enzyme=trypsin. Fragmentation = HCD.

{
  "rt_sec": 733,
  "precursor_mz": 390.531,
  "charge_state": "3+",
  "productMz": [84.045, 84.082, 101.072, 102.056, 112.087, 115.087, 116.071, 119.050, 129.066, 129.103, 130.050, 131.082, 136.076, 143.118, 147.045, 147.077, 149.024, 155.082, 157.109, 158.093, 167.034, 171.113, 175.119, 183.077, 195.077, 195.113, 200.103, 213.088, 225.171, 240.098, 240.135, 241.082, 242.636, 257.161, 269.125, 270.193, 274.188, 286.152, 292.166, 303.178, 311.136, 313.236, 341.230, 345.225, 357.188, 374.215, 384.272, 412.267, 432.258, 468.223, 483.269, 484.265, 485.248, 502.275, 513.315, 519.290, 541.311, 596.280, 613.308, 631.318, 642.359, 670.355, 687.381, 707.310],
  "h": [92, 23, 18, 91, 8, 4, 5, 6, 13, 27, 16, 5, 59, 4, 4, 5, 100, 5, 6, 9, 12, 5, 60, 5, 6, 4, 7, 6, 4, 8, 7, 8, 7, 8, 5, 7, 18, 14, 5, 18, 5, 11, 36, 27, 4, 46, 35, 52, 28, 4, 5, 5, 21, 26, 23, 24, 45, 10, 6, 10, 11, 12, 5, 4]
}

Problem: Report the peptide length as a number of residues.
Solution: Its length is 10 residues.

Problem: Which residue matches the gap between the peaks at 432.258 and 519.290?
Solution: The difference is 87.032, which corresponds to serine (S), residue mass 87.032.

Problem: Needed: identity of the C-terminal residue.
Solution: It is arginine (R).

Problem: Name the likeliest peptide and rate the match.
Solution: YKETESSAVR
Estimated confidence: near certain, 99%
Lower-ranked matches: nothing close

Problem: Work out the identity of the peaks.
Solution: imm(E-H2O) at 84.045, imm(K-NH3) at 84.082, imm(E) at 102.056, imm(R-NH3) at 112.087, imm(Y) at 136.076, y1-H2O at 157.109, y1-NH3 at 158.093, y1 at 175.119, y2-NH3 at 257.161, y2 at 274.188, b2 at 292.166, y3 at 345.225, y4 at 432.258, y5 at 519.290

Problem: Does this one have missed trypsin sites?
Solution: 1 missed: after K2.

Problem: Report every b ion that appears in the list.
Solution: b2.